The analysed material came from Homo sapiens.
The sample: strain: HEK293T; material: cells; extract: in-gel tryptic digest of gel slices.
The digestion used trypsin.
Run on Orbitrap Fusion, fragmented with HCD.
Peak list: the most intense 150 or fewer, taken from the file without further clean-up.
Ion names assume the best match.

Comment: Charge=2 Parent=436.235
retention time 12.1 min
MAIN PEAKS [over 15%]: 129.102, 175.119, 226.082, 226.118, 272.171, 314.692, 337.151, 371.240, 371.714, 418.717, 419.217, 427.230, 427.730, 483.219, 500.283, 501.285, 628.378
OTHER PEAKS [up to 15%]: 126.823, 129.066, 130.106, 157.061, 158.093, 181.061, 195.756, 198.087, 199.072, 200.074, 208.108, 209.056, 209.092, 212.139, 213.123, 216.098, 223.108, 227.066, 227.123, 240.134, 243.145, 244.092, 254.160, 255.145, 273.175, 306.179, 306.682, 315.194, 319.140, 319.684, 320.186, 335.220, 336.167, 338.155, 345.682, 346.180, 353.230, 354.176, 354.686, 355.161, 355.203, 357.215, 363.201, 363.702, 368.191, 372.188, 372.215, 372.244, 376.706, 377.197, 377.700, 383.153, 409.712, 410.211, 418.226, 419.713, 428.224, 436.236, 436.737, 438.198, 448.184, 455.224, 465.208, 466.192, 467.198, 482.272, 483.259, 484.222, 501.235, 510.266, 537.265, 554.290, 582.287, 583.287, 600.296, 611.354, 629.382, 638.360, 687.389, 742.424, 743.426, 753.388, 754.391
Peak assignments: 175.119 y1 | 272.171 y2 | 371.240 y3 | 500.283 y4 | 628.378 y5 | 314.692 y5++ | 742.424 y6 | 371.714 y6++ | 244.092 b2 | 372.188 b3 | 501.235 b4 | 600.296 b5 | 158.093 y1-NH3 | 254.160 y2-H2O | 255.145 y2-NH3 | 353.230 y3-H2O | 482.272 y4-H2O | 483.259 y4-NH3 | 611.354 y5-NH3 | 306.179 y5-NH3++ | 363.201 y6-NH3++ | 226.082 b2-H2O | 227.066 b2-NH3 | 354.176 b3-H2O | 355.161 b3-NH3 | 483.219 b4-H2O | 582.287 b5-H2O | 216.098 a2 | 427.230 parent-H2O++ | 436.236 parent++ | 243.145 int. NK | 357.215 int. KEV | 273.175 y2 M+1 | 306.682 y5-NH3++ M+1 | 315.194 y5++ M+1 | 363.702 y6-NH3++ M+1 | 372.215 y6++ M+1 | 427.730 parent-H2O++ M+1 | 436.737 parent++ M+1 | 484.222 b4-H2O M+1 | 501.285 y4 M+1 | 583.287 b5-H2O M+1 | 629.382 y5 M+1 | 743.426 y6 M+1
Peptide: ENKEVPR, probability 99%
Theoretical neutral mass: 870.4559 Da; Protein match: PAX3- and PAX7-binding protein 1 (PAXBP1, Q9Y5B6); Protein positions: 97-103; Taxon: Homo sapiens; Observed mass: 870.455 Da; Order not fixed by the main ion series: none